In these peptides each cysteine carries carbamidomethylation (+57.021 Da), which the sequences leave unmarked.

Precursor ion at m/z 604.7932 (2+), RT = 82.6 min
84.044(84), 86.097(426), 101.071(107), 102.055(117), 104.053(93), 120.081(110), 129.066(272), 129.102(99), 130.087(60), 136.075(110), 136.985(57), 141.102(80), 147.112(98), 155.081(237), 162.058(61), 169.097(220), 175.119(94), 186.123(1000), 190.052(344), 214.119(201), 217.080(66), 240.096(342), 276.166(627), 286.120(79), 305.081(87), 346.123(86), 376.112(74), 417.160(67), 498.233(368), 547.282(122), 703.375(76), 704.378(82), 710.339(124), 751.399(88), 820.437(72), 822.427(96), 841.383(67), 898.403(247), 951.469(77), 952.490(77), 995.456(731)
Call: NVPGMYGVDTR, fairly confident, 90%
Modified residues: none
Monoisotopic mass: 1207.5656 Da
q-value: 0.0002
Measured neutral mass: 1207.572 Da
Order not fixed by the main ion series: N1-V2, G7-D9
Peaks accounted for:
186.123,a2
995.456,y9
276.166,y2
498.233,y9^2+
898.403,y8
155.081,int(PG)
214.119,b2
710.339,y6
547.282,y5
136.075,Y immonium
175.119,y1
104.053,M immonium
286.120,int(PGM)
841.383,y7
217.080,int(DT)

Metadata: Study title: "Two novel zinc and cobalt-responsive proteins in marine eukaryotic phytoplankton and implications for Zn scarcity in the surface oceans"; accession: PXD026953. Conditions of this sample: organism: Thalassiosira pseudonana; strain: CCMP1335; material: whole cells; treatment: zinc added (no cobalt); time: log phase; medium: EDTA-buffered trace metal seawater medium. For digestion, trypsin was used. The peptides were measured on Q Exactive.